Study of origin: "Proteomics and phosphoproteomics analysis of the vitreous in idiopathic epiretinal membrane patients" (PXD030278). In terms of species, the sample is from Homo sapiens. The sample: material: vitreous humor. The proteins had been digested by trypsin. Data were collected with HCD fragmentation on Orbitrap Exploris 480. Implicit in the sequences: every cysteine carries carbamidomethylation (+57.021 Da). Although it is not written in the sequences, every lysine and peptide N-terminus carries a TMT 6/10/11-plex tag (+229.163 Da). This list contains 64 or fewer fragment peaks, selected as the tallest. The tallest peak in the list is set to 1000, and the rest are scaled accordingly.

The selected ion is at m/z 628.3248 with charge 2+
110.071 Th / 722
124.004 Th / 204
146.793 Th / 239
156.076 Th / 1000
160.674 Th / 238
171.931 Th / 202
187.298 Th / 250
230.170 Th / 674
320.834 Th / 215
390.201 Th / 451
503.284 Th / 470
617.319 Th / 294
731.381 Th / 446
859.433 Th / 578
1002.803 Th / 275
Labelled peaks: y1 (156.076) | b1 (390.201) | b2 (503.284) | b3 (617.319) | b4 (731.381) | b5 (859.433) | immonium H (110.071) | intact tag (230.170)
Rank 1: CLNNQQLH (near certain)
Monoisotopic mass: 1254.6342 Da; Share of listed intensity explained: 74%; Backbone bonds with an ion: 6 of 7; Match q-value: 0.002; Source protein: Complement component C6 (C6, P13671); Location: 823-830; Species: Homo sapiens; Measured neutral mass: 1254.635 Da; Peptide ends: one end was not made by the enzyme